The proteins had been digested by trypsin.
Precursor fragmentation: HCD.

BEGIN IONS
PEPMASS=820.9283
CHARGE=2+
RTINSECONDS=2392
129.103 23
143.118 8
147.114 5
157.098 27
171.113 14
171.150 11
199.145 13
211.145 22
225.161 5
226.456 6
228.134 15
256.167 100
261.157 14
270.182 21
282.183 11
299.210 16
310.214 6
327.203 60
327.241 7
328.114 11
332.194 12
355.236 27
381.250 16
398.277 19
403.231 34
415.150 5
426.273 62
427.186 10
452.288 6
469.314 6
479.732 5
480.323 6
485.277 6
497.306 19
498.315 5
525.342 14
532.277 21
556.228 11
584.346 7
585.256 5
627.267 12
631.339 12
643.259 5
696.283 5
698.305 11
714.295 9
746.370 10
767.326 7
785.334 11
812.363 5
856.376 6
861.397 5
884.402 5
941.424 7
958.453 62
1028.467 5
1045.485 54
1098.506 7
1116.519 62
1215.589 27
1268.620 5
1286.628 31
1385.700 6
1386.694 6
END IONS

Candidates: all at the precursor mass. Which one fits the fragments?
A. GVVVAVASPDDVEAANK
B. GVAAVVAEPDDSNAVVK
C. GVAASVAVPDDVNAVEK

Selected: A, GVVVAVASPDDVEAANK. A count of matched b and y ions gives 20 for A, 4 for B and 4 for C.

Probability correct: 99%
Peak assignments: 129.103 a2, 143.118 internal-VA-CO, 147.114 y1, 157.098 b2, 171.113 internal-VA, 171.150 internal-VV-CO, 199.145 internal-VV, 256.167 b3, 261.157 y2, 270.182 internal-VVA, 327.241 a4, 328.114 internal-PDD, 332.194 y3, 355.236 b4, 398.277 a5, 403.231 y4, 415.150 internal-SPDD, 426.273 b5, 427.186 internal-PDDV, 479.732 y9 2+, 525.342 b6, 532.277 y5, 556.228 internal-PDDVE, 627.267 internal-PDDVEA, 631.339 y6, 746.370 y7, 861.397 y8, 941.424 y9-NH3, 958.453 y9, 1028.467 y10-NH3, 1045.485 y10, 1098.506 y11-H2O, 1116.519 y11, 1215.589 y12, 1268.620 y13-H2O, 1286.628 y13, 1385.700 y14, 1386.694 y14 M+1